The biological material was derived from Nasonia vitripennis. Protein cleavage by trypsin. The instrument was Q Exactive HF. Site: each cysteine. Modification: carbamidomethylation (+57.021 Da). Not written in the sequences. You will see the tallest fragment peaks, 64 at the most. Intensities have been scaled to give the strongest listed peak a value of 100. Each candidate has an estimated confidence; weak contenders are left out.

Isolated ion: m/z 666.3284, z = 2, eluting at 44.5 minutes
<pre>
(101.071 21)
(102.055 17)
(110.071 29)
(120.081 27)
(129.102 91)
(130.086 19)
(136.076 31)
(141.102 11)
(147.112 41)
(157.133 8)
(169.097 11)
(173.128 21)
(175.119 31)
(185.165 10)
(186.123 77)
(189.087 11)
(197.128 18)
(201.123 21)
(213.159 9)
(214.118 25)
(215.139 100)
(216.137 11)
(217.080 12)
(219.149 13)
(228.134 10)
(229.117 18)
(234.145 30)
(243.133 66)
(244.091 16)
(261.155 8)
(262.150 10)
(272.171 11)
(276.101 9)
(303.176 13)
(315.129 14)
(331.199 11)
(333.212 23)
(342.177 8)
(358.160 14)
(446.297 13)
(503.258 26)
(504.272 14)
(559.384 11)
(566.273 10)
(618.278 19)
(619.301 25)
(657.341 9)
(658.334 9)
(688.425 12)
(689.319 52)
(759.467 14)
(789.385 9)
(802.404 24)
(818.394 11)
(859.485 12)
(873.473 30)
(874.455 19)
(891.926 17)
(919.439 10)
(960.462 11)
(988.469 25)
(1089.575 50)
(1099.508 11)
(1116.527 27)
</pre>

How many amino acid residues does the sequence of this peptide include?
The peptide is 11 residues long.

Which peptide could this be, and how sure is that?
ELENNIDLESR
Est. probability: 0.99

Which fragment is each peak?
| m/z | ion |
|---|---|
| 102.055 | a1+ |
| 175.119 | y1+ |
| 215.139 | a2+ |
| 243.133 | b2+ |
| 262.150 | y2+ |
| 504.272 | y4+ |
| 619.301 | y5+ |
| 960.462 | y8+ |